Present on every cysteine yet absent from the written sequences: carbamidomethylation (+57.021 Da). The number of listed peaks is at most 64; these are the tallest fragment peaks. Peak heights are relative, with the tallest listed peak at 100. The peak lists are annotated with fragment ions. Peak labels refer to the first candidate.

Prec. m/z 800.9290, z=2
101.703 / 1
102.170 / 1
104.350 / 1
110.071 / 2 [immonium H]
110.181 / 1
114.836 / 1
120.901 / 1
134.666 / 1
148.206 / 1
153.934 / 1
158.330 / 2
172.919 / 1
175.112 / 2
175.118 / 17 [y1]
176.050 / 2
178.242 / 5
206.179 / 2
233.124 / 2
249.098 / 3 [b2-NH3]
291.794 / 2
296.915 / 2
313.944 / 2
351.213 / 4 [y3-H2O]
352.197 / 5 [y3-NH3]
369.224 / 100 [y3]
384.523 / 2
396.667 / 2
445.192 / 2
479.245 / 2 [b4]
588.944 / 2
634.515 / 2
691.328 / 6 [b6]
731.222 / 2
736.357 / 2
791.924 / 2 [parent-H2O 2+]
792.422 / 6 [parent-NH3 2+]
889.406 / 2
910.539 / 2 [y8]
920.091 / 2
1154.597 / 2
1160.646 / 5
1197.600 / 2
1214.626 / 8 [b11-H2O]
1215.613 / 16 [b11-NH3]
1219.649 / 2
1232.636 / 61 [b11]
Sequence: QHGRPDVIITDPPR
ID confidence: 90%
Modified residues: none
Elemental formula: C69H113N23O21
Monoisotopic mass: 1599.8481 Da
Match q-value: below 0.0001
Precursor neutral mass: 1599.843 Da

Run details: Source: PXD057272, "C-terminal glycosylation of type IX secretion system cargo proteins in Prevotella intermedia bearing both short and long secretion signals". The sample was prepared from Prevotella intermedia ATCC 25611 = DSM 20706. The study characterises C-terminal glycosylation and signal cleavage of type IX secretion system cargo proteins in Prevotella intermedia, which carry short or long C-terminal signal domains. Membrane and outer membrane vesicle fractions were partially deglycosylated, separated by SDS-PAGE into gel segments and analysed by LC-MS/MS; culture fluid proteins below 10 kDa were analysed to locate cleavage sites. Recorded for this sample: strain: ATCC 25611; medium: brain-heart infusion and tryptic soy broth with hemin, vitamin K and cysteine; time: 24 h growth. The digest was prepared with trypsin. The mass spectrometer used for acquisition was Orbitrap Fusion Lumos.